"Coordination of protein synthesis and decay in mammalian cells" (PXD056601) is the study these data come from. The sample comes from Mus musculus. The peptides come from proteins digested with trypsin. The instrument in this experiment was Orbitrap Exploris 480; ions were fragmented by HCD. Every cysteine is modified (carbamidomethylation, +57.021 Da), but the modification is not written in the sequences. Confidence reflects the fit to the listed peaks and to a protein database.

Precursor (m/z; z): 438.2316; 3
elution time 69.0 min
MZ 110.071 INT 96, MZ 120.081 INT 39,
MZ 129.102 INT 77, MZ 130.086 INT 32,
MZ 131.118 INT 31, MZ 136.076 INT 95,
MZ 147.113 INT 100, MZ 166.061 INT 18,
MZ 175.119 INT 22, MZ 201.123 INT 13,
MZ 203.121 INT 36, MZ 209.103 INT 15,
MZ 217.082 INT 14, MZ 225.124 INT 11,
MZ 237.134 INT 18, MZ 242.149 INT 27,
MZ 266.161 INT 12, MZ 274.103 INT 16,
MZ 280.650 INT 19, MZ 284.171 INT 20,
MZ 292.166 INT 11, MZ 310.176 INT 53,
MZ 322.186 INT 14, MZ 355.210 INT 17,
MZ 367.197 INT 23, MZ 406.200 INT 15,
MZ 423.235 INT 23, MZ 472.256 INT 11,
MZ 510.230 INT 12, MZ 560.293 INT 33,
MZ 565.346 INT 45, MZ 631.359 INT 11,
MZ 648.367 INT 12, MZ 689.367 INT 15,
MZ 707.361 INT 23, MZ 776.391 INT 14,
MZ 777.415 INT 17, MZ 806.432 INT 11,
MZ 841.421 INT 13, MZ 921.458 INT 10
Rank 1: LQMVEM(ox)PLAHK, very strong
PTMs: oxidation on M6
Elemental formula: C57H97N15O16S2
Theoretical neutral mass: 1311.6679 Da
Precursor error: +3.8 ppm
Bonds covered: 6 of 10
Protein match: Serpin H1 (Serpinh1, P19324)
Residues: 252-262
Organism: Mus musculus
Fragment matches:
MZ 110.071 INT 96 imm(H), MZ 120.081 INT 39 none,
MZ 129.102 INT 77 y1-H2O, MZ 130.086 INT 32 y1-NH3,
MZ 131.118 INT 31 none, MZ 136.076 INT 95 none,
MZ 147.113 INT 100 y1, MZ 166.061 INT 18 none,
MZ 175.119 INT 22 none, MZ 201.123 INT 13 none,
MZ 203.121 INT 36 none, MZ 209.103 INT 15 none,
MZ 217.082 INT 14 none, MZ 225.124 INT 11 b2-NH3,
MZ 237.134 INT 18 none, MZ 242.149 INT 27 b2,
MZ 266.161 INT 12 y2-H2O, MZ 274.103 INT 16 none,
MZ 280.650 INT 19 none, MZ 284.171 INT 20 y2,
MZ 292.166 INT 11 none, MZ 310.176 INT 53 none,
MZ 322.186 INT 14 none, MZ 355.210 INT 17 y3,
MZ 367.197 INT 23 none, MZ 406.200 INT 15 none,
MZ 423.235 INT 23 none, MZ 472.256 INT 11 b4,
MZ 510.230 INT 12 none, MZ 560.293 INT 33 none,
MZ 565.346 INT 45 y5, MZ 631.359 INT 11 none,
MZ 648.367 INT 12 none, MZ 689.367 INT 15 none,
MZ 707.361 INT 23 none, MZ 776.391 INT 14 none,
MZ 777.415 INT 17 none, MZ 806.432 INT 11 none,
MZ 841.421 INT 13 y7, MZ 921.458 INT 10 none
Probable co-eluting peptide: VHSADVFHTFR (3+, m/z 439.22): y1 175.119, b2 237.134, y2 322.186, y3 423.235, b5 510.230, y4 560.293, y5 707.361, y6 806.432, y7 921.458